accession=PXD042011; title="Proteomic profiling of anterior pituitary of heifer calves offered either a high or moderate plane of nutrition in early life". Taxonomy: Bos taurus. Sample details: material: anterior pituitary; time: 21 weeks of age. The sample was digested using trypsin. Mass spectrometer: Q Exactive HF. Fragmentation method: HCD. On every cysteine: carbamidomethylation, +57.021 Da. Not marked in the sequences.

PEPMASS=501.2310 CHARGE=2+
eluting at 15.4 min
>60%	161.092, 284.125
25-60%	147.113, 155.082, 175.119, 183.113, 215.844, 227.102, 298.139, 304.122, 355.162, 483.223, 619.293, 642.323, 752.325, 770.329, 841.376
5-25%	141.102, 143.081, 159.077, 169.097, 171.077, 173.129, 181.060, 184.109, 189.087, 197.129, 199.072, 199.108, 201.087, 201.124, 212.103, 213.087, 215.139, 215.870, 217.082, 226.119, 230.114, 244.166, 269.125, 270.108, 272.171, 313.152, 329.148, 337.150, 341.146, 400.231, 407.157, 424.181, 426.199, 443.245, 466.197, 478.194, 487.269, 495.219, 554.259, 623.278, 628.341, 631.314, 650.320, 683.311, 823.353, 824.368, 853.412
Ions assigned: 161.092 = y2 +AA | 155.082 = b2 +GP | 284.125 = b3 +E | 355.162 = b4 +A | 483.223 = b5 +Q | 554.259 = b6 +A | 770.329 = b8 +ES | 841.376 = b9 +A | 143.081 = y2-H2O | 337.150 = b4-H2O | 466.197 = b5-NH3 | 752.325 = b8-H2O | 823.353 = b9-H2O | 212.103 = int(SAA-H2O) | 230.114 = int(SAA) | 298.139 = int(PEA) | 329.148 = int(EAQ) | 426.199 = int(PEAQ)
Sequence: GPEAQAESAAA - 0.99
Mods: none | Formula: C40H64N12O18 | Calculated mass: 1000.4462 Da | Precursor error: +1.3 ppm | Organism: Bos taurus | Neutral mass: 1000.447 Da | Order not shown by the fragments: G1-P2, E7-S8